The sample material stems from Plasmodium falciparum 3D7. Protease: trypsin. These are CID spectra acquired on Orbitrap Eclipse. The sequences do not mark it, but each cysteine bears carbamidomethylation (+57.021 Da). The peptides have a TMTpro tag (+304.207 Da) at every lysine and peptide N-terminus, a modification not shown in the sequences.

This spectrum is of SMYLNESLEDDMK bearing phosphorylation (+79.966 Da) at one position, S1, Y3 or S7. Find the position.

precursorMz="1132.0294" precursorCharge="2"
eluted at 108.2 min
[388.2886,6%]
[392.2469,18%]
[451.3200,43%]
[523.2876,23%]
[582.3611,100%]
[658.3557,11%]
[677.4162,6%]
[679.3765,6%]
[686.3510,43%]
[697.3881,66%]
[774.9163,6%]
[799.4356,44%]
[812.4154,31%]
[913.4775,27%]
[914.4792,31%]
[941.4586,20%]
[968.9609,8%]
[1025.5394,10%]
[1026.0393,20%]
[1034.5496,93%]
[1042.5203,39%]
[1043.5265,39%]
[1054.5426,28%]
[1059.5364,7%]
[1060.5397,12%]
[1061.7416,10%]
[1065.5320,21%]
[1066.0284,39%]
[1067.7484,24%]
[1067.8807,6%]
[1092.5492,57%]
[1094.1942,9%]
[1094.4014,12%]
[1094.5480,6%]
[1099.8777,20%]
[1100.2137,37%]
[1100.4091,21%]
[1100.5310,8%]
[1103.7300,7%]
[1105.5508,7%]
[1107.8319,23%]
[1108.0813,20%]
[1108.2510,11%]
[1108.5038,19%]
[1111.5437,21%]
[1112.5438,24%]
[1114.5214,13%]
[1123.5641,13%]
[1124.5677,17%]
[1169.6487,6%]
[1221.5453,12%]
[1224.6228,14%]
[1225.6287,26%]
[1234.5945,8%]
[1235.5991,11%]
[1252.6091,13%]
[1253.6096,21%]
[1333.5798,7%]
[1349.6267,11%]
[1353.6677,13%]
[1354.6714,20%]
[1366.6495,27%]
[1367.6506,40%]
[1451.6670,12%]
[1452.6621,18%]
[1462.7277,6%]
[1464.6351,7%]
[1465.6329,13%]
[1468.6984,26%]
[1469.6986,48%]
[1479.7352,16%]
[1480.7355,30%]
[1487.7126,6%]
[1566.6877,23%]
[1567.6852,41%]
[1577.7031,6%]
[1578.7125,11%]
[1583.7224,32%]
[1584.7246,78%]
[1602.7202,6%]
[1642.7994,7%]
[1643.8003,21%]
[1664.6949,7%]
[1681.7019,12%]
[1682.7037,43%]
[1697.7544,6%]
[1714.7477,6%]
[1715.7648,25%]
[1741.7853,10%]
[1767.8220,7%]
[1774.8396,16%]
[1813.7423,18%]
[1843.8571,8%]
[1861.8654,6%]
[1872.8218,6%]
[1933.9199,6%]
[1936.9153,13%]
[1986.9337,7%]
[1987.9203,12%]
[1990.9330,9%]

The modified site is S7, giving SMYLNES(+79.97)LEDDMK. Ion(s) b(3) at 686.3510, b(4) at 799.4356 and b(6) at 1042.5203: match for S7, no match for Y3. What is seen for b(3) at 686.3510, b(4) at 799.4356 and b(6) at 1042.5203 fits S7 and does not fit S1.

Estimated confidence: 0.99
Assignments: 392.2469 -> b(1), 451.3200 -> y(1), 523.2876 -> b(2), 582.3611 -> y(2), 658.3557 -> a(3), 679.3765 -> y(3)-H2O, 686.3510 -> b(3), 697.3881 -> y(3), 799.4356 -> b(4), 812.4154 -> y(4), 913.4775 -> b(5), 914.4792 -> b(5) iso1, 941.4586 -> y(5), 1042.5203 -> b(6), 1043.5265 -> b(6) iso1, 1054.5426 -> y(6), 1111.5437 -> b(7)-H3PO4, 1112.5438 -> b(7)-H3PO4 iso1, 1123.5641 -> y(7)-H3PO4, 1124.5677 -> y(7)-H3PO4 iso1, 1221.5453 -> y(7), 1224.6228 -> b(8)-H3PO4, 1252.6091 -> y(8)-H3PO4, 1353.6677 -> b(9)-H3PO4, 1354.6714 -> b(9)-H3PO4 iso1, 1366.6495 -> y(9)-H3PO4, 1367.6506 -> y(9)-H3PO4 iso1, 1464.6351 -> y(9), 1465.6329 -> y(9) iso1, 1468.6984 -> b(10)-H3PO4, 1479.7352 -> y(10)-H3PO4, 1566.6877 -> b(10), 1567.6852 -> b(10) iso1, 1577.7031 -> y(10), 1578.7125 -> y(10) iso1, 1583.7224 -> b(11)-H3PO4, 1642.7994 -> y(11)-H3PO4, 1681.7019 -> b(11)